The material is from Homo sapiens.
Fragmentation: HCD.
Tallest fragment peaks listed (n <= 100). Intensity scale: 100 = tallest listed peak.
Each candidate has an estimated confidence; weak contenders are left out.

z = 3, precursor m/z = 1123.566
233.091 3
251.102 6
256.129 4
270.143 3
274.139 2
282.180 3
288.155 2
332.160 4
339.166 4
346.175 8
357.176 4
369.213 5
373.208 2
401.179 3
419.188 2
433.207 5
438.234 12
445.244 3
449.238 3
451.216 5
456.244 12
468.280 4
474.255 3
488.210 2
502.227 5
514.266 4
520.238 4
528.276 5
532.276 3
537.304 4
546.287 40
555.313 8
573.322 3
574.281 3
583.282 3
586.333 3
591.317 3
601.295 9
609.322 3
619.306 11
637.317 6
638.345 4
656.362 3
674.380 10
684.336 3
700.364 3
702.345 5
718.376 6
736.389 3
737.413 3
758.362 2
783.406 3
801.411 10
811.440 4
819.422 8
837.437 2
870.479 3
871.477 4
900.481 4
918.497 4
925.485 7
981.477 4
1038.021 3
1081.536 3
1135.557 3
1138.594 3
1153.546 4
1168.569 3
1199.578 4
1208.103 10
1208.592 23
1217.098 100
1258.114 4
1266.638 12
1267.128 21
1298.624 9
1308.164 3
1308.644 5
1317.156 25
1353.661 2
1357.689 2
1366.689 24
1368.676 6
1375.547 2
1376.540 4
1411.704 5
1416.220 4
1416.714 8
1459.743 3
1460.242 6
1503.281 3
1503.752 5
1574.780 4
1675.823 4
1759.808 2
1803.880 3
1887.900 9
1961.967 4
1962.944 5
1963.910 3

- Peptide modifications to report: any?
  The answer is yes: carbamidomethylation on C21.

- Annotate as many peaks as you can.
  b2-H2O	233.091
b2	251.102
internal SSV-H2O	256.129
internal SLS-H2O	270.143
internal SSV	274.139
internal SLS	288.155
b3-H2O	346.175
internal SSVV	373.208
b4-H2O	433.207
y4	449.238
b4	451.216
b5-H2O	520.238
y5-H2O	528.276
y5	546.287
a6	609.322
b6-H2O	619.306
b6	637.317
y6	674.380
b7-H2O	718.376
b7	736.389
y7	811.440
b8-H2O	819.422
b8	837.437
b9-H2O	918.497
y8	925.485
y17²⁺	981.477
y18²⁺	1038.021
y19²⁺	1081.536
y10	1138.594
y21²⁺	1168.569
y22-H2O²⁺	1208.103
y22-NH3²⁺	1208.592
y22²⁺	1217.098
y23-NH3²⁺	1258.114
y23²⁺	1266.638
y11	1298.624
y24-H2O²⁺	1308.164
y24-NH3²⁺	1308.644
y24²⁺	1317.156
y25-H2O²⁺	1357.689
y25²⁺	1366.689
y12	1411.704
y26²⁺	1416.220
y26²⁺ 13C	1416.714
y27²⁺	1459.743
y27²⁺ 13C	1460.242
y13	1574.780
y14	1675.823
y15	1803.880
y16-NH3	1887.900
y17	1961.967

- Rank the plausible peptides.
  YSLSSVVTVPSSSLGTQTYIC(+57.02)NVNHKPSNTK
Confidence in the match: very strong